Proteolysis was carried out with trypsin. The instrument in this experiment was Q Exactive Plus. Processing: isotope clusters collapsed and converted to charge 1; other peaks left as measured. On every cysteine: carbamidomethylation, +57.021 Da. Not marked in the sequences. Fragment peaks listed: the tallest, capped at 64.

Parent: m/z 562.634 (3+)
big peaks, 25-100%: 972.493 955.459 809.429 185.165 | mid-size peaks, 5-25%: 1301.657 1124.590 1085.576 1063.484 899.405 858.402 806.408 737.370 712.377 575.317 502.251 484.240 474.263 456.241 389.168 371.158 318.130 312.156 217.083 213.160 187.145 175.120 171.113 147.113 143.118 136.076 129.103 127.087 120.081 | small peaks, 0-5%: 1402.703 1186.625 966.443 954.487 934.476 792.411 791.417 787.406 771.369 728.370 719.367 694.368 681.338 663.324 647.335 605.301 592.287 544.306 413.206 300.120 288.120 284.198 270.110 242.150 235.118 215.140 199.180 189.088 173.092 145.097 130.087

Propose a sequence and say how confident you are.
LVATDTIYPHTGQAAK
Conf.: confident, 99%

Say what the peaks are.
147.113 y1, 145.097 y3^2, 575.317 y6, 712.377 y7, 809.429 y8, 972.493 y9, 1085.576 y10, 1186.625 y11, 1301.657 y12, 1402.703 y13, 737.370 y14^2, 213.160 b2, 284.198 b3, 129.103 y1-H2O, 130.087 y1-NH3, 694.368 y7-H2O, 791.417 y8-H2O, 954.487 y9-H2O, 955.459 y9-NH3, 728.370 y14-H2O^2, 185.165 a2, 143.118 int. VA-CO, 171.113 int. VA, 173.092 int. AT, 187.145 int. TI-CO, 189.088 int. TD-CO, 215.140 int. TI, 217.083 int. TD, 235.118 int. PH, 270.110 int. ATD-H2O, 288.120 int. ATD, 300.120 int. TDT-H2O, 318.130 int. TDT, 389.168 int. ATDT, 592.287 int. PHTGQA, 136.076 Imm-Y

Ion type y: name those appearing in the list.
y1, y3, y6, y7, y8, y9, y10, y11, y12, y13 and y14.